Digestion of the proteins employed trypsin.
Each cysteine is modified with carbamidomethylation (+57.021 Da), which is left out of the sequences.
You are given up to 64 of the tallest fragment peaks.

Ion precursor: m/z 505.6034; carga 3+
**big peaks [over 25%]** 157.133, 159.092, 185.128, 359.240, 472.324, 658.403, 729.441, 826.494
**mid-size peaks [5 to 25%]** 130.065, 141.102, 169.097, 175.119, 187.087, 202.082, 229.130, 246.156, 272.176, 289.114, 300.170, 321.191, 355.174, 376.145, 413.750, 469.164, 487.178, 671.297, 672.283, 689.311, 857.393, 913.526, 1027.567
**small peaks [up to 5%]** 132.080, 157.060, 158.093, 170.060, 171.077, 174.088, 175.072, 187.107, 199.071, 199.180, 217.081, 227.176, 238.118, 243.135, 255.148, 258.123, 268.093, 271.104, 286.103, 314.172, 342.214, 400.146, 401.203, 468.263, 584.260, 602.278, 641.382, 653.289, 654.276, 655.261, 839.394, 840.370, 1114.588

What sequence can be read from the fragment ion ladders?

In neutral form, the 3+ precursor at m/z 505.6034 has a mass of 1513.788 Da.

Beginning at water plus a proton (19.018), read the y ions from the C-terminus:
y1 175.119: +156.101 = R
y2 246.156: +71.037 = A
y3 359.240: +113.084 = L/I
y4 472.324: +113.084 = L/I
y5 658.403: +186.079 = W
y6 729.441: +71.038 = A
y7 826.494: +97.053 = P
y8 913.526: +87.032 = S
y9 1027.567: +114.041 = N
Beyond the last y ion, up to the whole peptide (MH+): 487.23 = residues left unassigned

b-ion series, N-terminus onward, starting at 1.007 (a proton):
b2 185.128: +184.121 = a mass that would fit A + L/I
b3 314.172: +129.044 = E
b4 401.203: +87.031 = S
b6 602.278: +201.075 = a mass that would fit N + S
b7 689.311: +87.033 = S
b9 857.393: +168.082 = a mass that would fit A + P

From b 401.203, y 1027.567 and the neutral mass: 87.03 = S

From these steps alone: [184.121]ESSNSPAWLLAR. L is written for L/I.

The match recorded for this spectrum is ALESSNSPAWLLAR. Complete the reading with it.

Gap 184.121 -> AL (184.121)
Its calculated mass is 1513.789 Da, and the precursor gives 1513.788.

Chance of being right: 99%
Peak annotations: [(175.119, "y1"), (246.156, "y2"), (359.240, "y3"), (472.324, "y4"), (658.403, "y5"), (729.441, "y6"), (826.494, "y7"), (413.750, "y7(2+)"), (913.526, "y8"), (1027.567, "y9"), (185.128, "b2"), (314.172, "b3"), (401.203, "b4"), (602.278, "b6"), (689.311, "b7"), (857.393, "b9"), (158.093, "y1-NH3"), (229.130, "y2-NH3"), (342.214, "y3-NH3"), (641.382, "y5-NH3"), (321.191, "y5-NH3(2+)"), (671.297, "b7-H2O"), (672.283, "b7-NH3"), (839.394, "b9-H2O"), (840.370, "b9-NH3"), (157.133, "a2"), (141.102, "int(PA-CO)"), (157.060, "int(SS-H2O)"), (169.097, "int(PA)"), (174.088, "int(SN-CO)"), (175.072, "int(SS)"), (199.071, "int(ES-H2O)"), (199.180, "int(LL-CO)"), (202.082, "int(SN)"), (217.081, "int(ES)"), (227.176, "int(LL)"), (243.135, "int(LE)"), (258.123, "int(AW)"), (271.104, "int(SSN-H2O)"), (272.176, "int(WL-CO)"), (289.114, "int(SSN)"), (300.170, "int(WL)"), (355.174, "int(PAW)"), (376.145, "int(SSNS)"), (468.263, "int(PAWL)"), (159.092, "imm W")]